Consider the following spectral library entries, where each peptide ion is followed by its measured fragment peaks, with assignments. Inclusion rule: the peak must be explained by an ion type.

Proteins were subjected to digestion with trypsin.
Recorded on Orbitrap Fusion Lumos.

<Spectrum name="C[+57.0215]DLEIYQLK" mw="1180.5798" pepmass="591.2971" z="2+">
<mz_array>101.071 129.102 130.086 133.043 136.075 147.113 215.138 243.133 248.070 258.055 260.196 276.064 292.129 356.219 358.160 361.152 370.245 371.228 388.255 389.148 405.213 500.181 518.191 551.318 664.402 775.432 793.446 906.529 1021.554</mz_array>
<intensity_array>5.6 9.5 7.3 34.1 9.4 17.0 5.8 15.4 12.8 6.2 28.1 100.0 25.1 7.3 8.0 6.6 11.1 15.7 19.7 41.4 24.4 6.8 18.1 53.2 48.4 9.9 55.5 47.7 22.4</intensity_array>
<ann>"Q immonium" "y_1-H2O" "y_1-NH3" "a_1" "Y immonium" "y_1" "int LE-CO" "int LE" "a_2" "b_2-H2O" "y_2" "b_2" "int YQ" "int LEI" "int DLE" "a_3" "y_3-H2O" "y_3-NH3" "y_3" "b_3" "int IYQ" "b_4-H2O" "b_4" "y_4" "y_5" "y_6-H2O" "y_6" "y_7" "y_8"</ann>
</Spectrum>
Posterior probability: 99%

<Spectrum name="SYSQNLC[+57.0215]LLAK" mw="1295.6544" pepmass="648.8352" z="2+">
<mz_array>129.102 130.086 136.075 147.113 198.087 200.139 216.098 218.149 223.107 251.102 274.122 330.141 331.233 387.203 444.318 604.348 717.436 831.472 942.496 1029.535 1046.564</mz_array>
<intensity_array>6.5 4.7 13.9 11.4 3.3 3.5 10.7 15.3 100.0 18.8 3.3 4.8 9.1 7.4 6.0 20.8 14.2 28.8 6.4 3.4 42.8</intensity_array>
<ann>"y_1-H2O" "y_1-NH3" "Y immonium" "y_1" "int SQ-H2O" "y_2-H2O" "int SQ" "y_2" "a_2" "b_2" "int LC[+57.0215]" "int SQN" "y_3" "int LC[+57.0215]L" "y_4" "y_5" "y_6" "y_7" "y_8-NH3" "y_9-NH3" "y_9"</ann>
</Spectrum>
Posterior probability: 99%

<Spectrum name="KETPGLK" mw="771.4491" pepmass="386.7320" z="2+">
<mz_array>129.102 130.086 147.113 242.185 260.197 268.164 342.166 378.220 414.271 513.271 515.323 608.342 626.361 644.361</mz_array>
<intensity_array>100.0 38.0 40.2 20.2 11.7 7.8 7.7 9.9 35.6 19.2 13.5 8.0 11.7 32.2</intensity_array>
<ann>"y_1-H2O" "y_1-NH3" "y_1" "y_2-H2O" "y_2" "int PGL" "b_3-NH3" "precursor-NH3 2+" "y_4" "b_5" "y_5" "b_6-H2O" "b_6" "y_6"</ann>
</Spectrum>
Posterior probability: 99%

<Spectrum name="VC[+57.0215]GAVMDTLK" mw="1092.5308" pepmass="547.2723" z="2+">
<mz_array>129.102 130.086 133.043 147.113 218.059 228.134 232.111 260.105 260.195 289.096 317.127 330.112 348.122 360.169 361.244 388.165 447.190 476.269 488.733 489.223 589.297 607.311 706.379 777.417 816.430 834.437 977.449 994.467</mz_array>
<intensity_array>3.7 3.3 7.7 6.7 7.7 5.1 13.8 20.1 4.3 16.1 6.1 1.9 3.8 3.9 14.7 6.1 2.4 11.2 7.4 4.2 2.2 29.5 24.7 14.6 2.4 100.0 2.2 46.7</intensity_array>
<ann>"y_1-H2O" "y_1-NH3" "C(cam) immonium" "y_1" "int C[+57.0215]G" "int GAV" "a_2" "b_2" "y_2" "int C[+57.0215]GA" "b_3" "int MDT-H2O" "int MDT" "a_4" "y_3" "b_4" "int VMDT" "y_4" "y_9-H2O 2+" "y_9-NH3 2+" "y_5-H2O" "y_5" "y_6" "y_7" "y_8-H2O" "y_8" "y_9-NH3" "y_9"</ann>
</Spectrum>
Posterior probability: 99%

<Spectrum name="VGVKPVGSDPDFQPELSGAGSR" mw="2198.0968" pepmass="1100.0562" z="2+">
<mz_array>129.102 169.133 175.118 197.128 228.170 254.150 256.165 285.192 319.170 325.222 341.183 447.234 456.208 481.314 488.214 534.263 580.380 647.345 839.463 873.439 908.433 972.466 1001.500 1148.563 1360.647 1475.676 1619.752 1815.875 2199.100</mz_array>
<intensity_array>79.1 6.6 2.5 4.1 7.4 4.1 2.8 2.3 2.2 2.7 2.8 3.4 13.2 5.4 4.2 4.7 2.6 7.2 10.1 33.0 4.6 5.3 5.1 33.8 100.0 2.1 5.4 10.8 19.0</intensity_array>
<ann>"a_2" "int PV-CO" "y_1" "int PV" "a_3" "int PVG" "b_3" "int GVK" "y_3" "int VKP" "int PVGS" "y_5" "int PVGSD" "b_5" "int PDFQ" "y_6" "b_6" "y_7" "b_9" "y_9" "y_18 2+" "y_19 2+" "y_10" "y_11" "y_13" "y_14" "y_16" "y_18" "precursor"</ann>
</Spectrum>
Posterior probability: 99%

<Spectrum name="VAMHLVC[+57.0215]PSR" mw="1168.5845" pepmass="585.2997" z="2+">
<mz_array>104.052 110.071 143.118 171.112 175.119 223.156 241.111 251.150 269.106 340.145 342.177 359.203 382.189 411.216 439.211 519.235 524.299 552.296 618.302 731.384 868.444 999.483 1070.525</mz_array>
<intensity_array>7.7 26.9 6.5 13.9 8.0 5.1 4.9 10.3 10.1 6.7 8.0 7.0 6.0 10.5 14.6 25.7 5.1 6.9 67.1 83.3 100.0 30.5 20.5</intensity_array>
<ann>"M immonium" "H immonium" "a_2" "b_2" "y_1" "int HL-CO" "int MH-CO" "int HL" "int MH" "int AMH" "y_3-NH3" "y_3" "int MHL" "a_4" "b_4" "y_4" "a_5" "b_5" "y_5" "y_6" "y_7" "y_8" "y_9"</ann>
</Spectrum>
Posterior probability: 99%